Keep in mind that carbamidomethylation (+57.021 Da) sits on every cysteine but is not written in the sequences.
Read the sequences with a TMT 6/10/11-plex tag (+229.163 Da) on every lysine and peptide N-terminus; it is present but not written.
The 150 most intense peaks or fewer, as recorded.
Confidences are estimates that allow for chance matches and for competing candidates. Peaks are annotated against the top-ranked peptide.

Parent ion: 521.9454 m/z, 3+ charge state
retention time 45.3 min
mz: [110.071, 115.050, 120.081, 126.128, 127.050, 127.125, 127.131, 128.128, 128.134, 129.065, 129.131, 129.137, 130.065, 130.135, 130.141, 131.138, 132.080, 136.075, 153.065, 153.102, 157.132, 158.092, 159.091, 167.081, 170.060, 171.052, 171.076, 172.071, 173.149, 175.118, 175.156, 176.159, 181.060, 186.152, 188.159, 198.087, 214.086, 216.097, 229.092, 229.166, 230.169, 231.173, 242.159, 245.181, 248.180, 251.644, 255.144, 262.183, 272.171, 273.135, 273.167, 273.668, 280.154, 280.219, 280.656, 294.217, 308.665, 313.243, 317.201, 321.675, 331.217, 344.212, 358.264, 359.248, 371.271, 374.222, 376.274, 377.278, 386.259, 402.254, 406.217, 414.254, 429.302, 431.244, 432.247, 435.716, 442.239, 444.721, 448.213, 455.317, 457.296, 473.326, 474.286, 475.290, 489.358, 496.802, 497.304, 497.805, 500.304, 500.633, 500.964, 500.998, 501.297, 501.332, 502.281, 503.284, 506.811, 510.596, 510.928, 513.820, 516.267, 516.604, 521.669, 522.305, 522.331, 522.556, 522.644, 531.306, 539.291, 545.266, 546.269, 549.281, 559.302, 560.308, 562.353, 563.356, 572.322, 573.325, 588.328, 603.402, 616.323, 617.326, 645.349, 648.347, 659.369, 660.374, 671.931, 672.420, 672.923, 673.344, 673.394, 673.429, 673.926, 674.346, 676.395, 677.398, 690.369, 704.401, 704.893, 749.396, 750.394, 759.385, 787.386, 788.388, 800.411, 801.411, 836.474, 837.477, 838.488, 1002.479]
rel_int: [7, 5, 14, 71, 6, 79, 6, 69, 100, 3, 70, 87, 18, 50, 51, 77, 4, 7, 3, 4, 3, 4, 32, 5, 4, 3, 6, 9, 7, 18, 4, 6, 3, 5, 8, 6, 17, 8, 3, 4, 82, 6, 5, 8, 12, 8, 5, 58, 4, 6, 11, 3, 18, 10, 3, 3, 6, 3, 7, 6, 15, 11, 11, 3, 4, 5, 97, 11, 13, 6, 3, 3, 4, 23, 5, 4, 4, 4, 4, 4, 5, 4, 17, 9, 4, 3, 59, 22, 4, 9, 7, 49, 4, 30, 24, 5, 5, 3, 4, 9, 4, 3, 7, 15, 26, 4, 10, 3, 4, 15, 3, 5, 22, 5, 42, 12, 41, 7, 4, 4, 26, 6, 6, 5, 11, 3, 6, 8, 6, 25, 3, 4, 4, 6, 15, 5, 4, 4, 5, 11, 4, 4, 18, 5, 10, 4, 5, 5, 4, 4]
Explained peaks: 376.274 y1+ +K, 562.353 y2+ +W, 676.395 y3+ +N, 317.201 b1+ +S, 374.222 b2+ +G, 431.244 b3+ +G, 502.281 b4+ +A, 559.302 b5+ +G, 616.323 b6+ +G, 673.344 b7+ +G, 787.386 b8+ +N, 1002.479 b10+ +TN, 358.264 y1-H2O+, 359.248 y1-NH3+, 273.167 y2-NH3++, 659.369 y3-NH3+, 474.286 a4+, 531.306 a5+, 588.328 a6+, 645.349 a7+, 516.267 precursor-NH3+++, 172.071 internal GGG, 229.092 internal GGN, 159.091 W immonium, 230.169 tag ion, 126.128 reporter, 127.125 reporter, 127.131 reporter, 128.128 reporter, 128.134 reporter, 129.131 reporter, 129.137 reporter, 130.135 reporter, 130.141 reporter, 131.138 reporter, 231.173 tag ion iso1, 273.668 y2-NH3++ iso1, 377.278 y1+ iso1, 432.247 b3+ iso1, 475.290 a4+ iso1, 503.284 b4+ iso1, 516.604 precursor-NH3+++ iso1, 560.308 b5+ iso1, 563.356 y2+ iso1, 617.326 b6+ iso1, 660.374 y3-NH3+ iso1, 677.398 y3+ iso1, 788.388 b8+ iso1
ID: SGGAGGGNTNWK 99%
PTMs: only the fixed ones | Calculated monoisotopic mass: 1562.8207 Da | Share of listed intensity explained: 58% | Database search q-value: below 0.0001 | From protein: Replication protein A 70 kDa DNA-binding subunit (Rpa1, Q8VEE4) | Protein positions: 441-452 | Species: Mus musculus | Measured neutral mass: 1562.814 Da | Residues whose order the peaks leave open: none

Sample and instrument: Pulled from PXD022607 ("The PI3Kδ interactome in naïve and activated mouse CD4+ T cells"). The sample was sourced from Mus musculus. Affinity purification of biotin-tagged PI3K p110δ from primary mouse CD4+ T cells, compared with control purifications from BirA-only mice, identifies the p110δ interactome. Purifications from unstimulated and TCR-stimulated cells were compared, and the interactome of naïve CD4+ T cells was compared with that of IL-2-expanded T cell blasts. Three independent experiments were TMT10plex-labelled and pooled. Sample conditions: material: CD4+ T cell blasts; extract: streptavidin affinity purification; mixed: p110δ-AviTag vs control pull-down, unstimulated vs TCR-stimulated. The peptides result from digestion with trypsin. Instrument and fragmentation method: Q Exactive Plus, HCD.